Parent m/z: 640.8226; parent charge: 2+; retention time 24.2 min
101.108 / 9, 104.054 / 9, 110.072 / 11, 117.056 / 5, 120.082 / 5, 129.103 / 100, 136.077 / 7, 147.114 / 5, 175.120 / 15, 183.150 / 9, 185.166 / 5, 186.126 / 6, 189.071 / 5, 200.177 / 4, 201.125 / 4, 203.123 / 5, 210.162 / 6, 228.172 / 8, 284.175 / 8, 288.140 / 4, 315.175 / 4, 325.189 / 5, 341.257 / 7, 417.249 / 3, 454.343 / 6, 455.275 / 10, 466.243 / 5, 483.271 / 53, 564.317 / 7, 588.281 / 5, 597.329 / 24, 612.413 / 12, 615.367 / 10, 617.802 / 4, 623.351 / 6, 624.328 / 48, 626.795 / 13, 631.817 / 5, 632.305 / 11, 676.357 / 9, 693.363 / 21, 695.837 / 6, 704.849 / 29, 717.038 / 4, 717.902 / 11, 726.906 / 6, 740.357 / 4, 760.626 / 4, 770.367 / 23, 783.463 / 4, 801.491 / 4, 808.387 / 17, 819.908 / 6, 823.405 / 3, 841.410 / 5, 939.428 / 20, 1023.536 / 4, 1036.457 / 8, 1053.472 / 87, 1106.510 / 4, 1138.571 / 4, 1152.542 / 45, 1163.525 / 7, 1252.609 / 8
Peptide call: KVNMDEFLER
Chance of being right: 0.99
Elemental formula: C55H89N15O18S | Theoretical neutral mass: 1279.6231 Da | Error: +5.9 ppm | Explained intensity: 35% | Backbone bonds with an ion: 8 of 9 | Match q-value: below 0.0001 | From protein: ABC transporter ATP-binding protein (C3Y92_11285, A0A4P6HKW6) | Location: 116-125 | Observed mass: 1279.631 Da
Identified fragments: 101.108 -> a1, 104.054 -> M immonium, 120.082 -> F immonium, 175.120 -> y1, 200.177 -> a2, 210.162 -> b2-H2O, 228.172 -> b2, 325.189 -> b3-NH3, 417.249 -> y3, 564.317 -> y4, 588.281 -> b5, 631.817 -> precursor-H2O^2, 632.305 -> precursor-NH3^2, 693.363 -> y5, 808.387 -> y6, 939.428 -> y7, 1053.472 -> y8, 1152.542 -> y9

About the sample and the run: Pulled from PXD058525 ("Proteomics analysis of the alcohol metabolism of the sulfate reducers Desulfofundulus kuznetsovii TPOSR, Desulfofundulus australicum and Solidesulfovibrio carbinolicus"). Sample conditions: material: cells; genotype: wild type; treatment: electron donor: ethanol; dose: 20 mM; medium: sulfate basal medium with cobalt and vitamin B12; time: mid-exponential phase. Enzyme: trypsin. Instrument used: Orbitrap Exploris 480. Fragmentation used: HCD.